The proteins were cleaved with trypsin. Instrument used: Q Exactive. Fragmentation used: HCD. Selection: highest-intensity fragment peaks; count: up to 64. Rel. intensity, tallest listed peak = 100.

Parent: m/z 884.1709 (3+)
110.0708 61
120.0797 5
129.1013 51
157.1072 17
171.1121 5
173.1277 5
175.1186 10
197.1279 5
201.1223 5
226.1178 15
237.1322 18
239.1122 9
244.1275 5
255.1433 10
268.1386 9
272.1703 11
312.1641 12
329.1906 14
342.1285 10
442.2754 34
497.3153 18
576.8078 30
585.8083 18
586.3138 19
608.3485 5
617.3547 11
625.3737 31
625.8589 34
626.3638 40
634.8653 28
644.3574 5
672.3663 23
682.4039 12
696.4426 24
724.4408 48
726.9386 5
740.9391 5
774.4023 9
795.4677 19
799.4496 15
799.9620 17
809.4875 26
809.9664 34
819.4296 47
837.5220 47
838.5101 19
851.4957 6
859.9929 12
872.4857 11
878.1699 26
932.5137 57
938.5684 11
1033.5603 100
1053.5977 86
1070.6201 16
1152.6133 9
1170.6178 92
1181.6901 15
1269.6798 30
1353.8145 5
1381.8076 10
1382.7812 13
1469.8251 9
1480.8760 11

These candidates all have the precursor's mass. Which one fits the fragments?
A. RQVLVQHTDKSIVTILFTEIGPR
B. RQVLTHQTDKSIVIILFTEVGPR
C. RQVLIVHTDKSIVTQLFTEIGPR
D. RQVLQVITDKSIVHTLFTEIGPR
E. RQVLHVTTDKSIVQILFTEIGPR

Which one? D, RQVLQVITDKSIVHTLFTEIGPR.

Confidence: high, 99%
Annotation: imm. H (110.0708) | imm. F (120.0797) | y1-H2O (157.1072) | int IG (171.1121) | int SI-CO (173.1277) | y1 (175.1186) | int SI (201.1223) | int VH (237.1322) | int HT (239.1122) | int DK (244.1275) | y2-NH3 (255.1433) | b2-NH3 (268.1386) | y2 (272.1703) | y3-NH3 (312.1641) | y3 (329.1906) | y4 (442.2754) | b4 (497.3153) | y10-H2O++ (576.8078) | y10++ (585.8083) | y10++ isotope (586.3138) | b5-NH3 (608.3485) | b5 (625.3737) | b11-H2O++ (625.8589) | b11-H2O++ isotope (626.3638) | b11++ (634.8653) | y6 (672.3663) | b12-H2O++ (682.4039) | a6 (696.4426) | b6 (724.4408) | b13++ (740.9391) | y14++ (799.4496) | y7 (819.4296) | b7 (837.5220) | b15++ (859.9929) | precursor-H2O+++ (878.1699) | y8 (932.5137) | b8 (938.5684) | y9 (1033.5603) | b9 (1053.5977) | y10-H2O (1152.6133) | y10 (1170.6178) | b10 (1181.6901) | y11 (1269.6798) | a12 (1353.8145) | b12 (1381.8076) | y12 (1382.7812) | b13 (1480.8760)